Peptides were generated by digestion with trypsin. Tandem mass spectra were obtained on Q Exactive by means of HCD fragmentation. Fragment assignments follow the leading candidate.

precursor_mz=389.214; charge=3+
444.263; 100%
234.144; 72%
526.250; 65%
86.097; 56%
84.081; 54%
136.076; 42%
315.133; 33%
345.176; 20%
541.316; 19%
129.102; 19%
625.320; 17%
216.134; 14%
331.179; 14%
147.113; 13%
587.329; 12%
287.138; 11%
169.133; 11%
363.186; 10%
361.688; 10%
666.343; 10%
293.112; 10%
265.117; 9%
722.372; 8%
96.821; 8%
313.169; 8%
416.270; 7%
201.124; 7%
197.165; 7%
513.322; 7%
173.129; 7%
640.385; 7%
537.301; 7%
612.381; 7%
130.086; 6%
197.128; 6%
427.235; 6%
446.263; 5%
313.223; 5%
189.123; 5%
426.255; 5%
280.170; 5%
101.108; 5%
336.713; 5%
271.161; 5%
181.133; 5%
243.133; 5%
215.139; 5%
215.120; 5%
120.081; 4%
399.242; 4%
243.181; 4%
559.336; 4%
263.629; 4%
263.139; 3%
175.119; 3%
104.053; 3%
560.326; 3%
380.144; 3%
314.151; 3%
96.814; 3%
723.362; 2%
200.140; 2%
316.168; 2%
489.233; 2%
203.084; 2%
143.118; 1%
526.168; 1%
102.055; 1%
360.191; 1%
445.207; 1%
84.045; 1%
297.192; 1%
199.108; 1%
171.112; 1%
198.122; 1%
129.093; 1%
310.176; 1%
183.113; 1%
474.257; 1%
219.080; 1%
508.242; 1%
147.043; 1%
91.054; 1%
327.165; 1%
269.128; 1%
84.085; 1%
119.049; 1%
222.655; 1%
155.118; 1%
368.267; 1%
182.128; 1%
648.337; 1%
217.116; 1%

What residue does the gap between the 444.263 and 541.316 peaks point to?
Gap: 97.053 | Match: proline (P) | Residue mass: 97.053

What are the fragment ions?
84.045 [imm. E-H2O], 84.081 [imm. K-NH3], 86.097 [imm. L/I], 101.108 [a1], 102.055 [imm. E], 104.053 [imm. M], 129.102 [y1-H2O], 130.086 [y1-NH3], 136.076 [imm. Y], 147.113 [y1], 169.133 [internal-PV-CO], 182.128 [b2-H2O], 183.113 [b2-NH3], 197.128 [internal-PV], 200.140 [b2], 203.084 [internal-AM], 216.134 [y2-H2O], 217.116 [y2-NH3], 234.144 [y2], 263.139 [internal-VY], 263.629 [y4++], 265.117 [internal-YE-CO], 271.161 [b5++], 293.112 [internal-YE], 314.151 [b3-NH3], 316.168 [internal-AML], 331.179 [b3], 345.176 [y3-H2O], 360.191 [internal-PVY], 361.688 [y6++], 363.186 [y3], 380.144 [internal-YES], 416.270 [a4], 426.255 [b4-H2O], 427.235 [b4-NH3], 444.263 [b4], 489.233 [internal-PVYE], 508.242 [y4-H2O], 513.322 [a5], 526.250 [y4], 541.316 [b5], 625.320 [y5], 640.385 [b6], 722.372 [y6]

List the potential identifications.
KAMLPVYESK, probability 99%

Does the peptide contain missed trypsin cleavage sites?
1, located after K1.

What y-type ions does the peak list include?
y1, y2, y3, y4, y5 and y6.